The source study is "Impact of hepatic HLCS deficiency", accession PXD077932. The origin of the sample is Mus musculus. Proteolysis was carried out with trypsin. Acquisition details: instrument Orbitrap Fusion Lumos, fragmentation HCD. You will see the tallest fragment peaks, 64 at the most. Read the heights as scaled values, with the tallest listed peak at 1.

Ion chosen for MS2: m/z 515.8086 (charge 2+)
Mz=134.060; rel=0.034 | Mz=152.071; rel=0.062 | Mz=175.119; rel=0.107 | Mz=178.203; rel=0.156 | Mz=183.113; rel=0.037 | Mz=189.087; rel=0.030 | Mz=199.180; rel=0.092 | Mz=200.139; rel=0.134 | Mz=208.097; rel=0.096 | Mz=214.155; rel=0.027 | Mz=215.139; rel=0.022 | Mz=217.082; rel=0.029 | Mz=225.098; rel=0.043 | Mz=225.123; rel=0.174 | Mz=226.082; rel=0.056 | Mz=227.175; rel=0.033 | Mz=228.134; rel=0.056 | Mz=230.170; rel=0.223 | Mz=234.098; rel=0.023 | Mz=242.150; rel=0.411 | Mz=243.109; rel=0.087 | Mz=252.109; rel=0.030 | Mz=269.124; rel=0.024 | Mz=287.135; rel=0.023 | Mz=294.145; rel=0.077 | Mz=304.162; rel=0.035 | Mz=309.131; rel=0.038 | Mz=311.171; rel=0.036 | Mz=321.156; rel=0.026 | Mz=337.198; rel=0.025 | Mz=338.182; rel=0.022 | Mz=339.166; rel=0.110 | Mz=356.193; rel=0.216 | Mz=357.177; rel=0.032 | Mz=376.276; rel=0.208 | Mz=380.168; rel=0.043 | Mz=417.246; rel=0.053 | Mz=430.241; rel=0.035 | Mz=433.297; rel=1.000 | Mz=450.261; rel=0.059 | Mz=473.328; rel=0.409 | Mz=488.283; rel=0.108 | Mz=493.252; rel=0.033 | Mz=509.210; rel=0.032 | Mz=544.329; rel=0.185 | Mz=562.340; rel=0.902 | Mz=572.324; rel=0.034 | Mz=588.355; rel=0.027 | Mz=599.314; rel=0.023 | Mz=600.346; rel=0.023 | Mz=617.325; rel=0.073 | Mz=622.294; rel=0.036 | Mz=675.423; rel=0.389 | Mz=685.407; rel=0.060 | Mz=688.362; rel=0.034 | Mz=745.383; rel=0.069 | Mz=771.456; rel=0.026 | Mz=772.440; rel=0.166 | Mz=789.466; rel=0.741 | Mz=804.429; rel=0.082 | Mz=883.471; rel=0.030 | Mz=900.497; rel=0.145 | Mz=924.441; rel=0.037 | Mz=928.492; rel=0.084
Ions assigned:
- y1 +K(+229.16), 376.28
- y2 +G, 433.30
- y3 +E, 562.34
- y4 +L, 675.42
- y5 +N, 789.47
- b2 +LQ, 242.15
- b3 +N, 356.19
- y3-18, 544.33
- y5-18, 771.46
- y5-17, 772.44
- y6-17, 900.50
- y6-18(2+), 450.26
- b2-17, 225.12
- b3-18, 338.18
- b3-17, 339.17
- a2, 214.16
- internal-NL-28, 200.14
- internal-NL, 228.13
- internal-QN, 243.11
- internal-NLE, 357.18
- intact tag, 230.17
ID: LQNLEGK(+229.16)
Confidence in the match: 0.99
Calculated mass: 1029.6021 Da
Mass error: +0.5 ppm
Intensity explained: 68%
Bond coverage: 5 of 6
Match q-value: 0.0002
Protein match: ADP-ribosylation factor GTPase-activating protein 2 (Arfgap2, Q99K28)
Location: 291-297
Organism: Mus musculus
Observed mass: 1029.603 Da
Order taken from the database: L1-Q2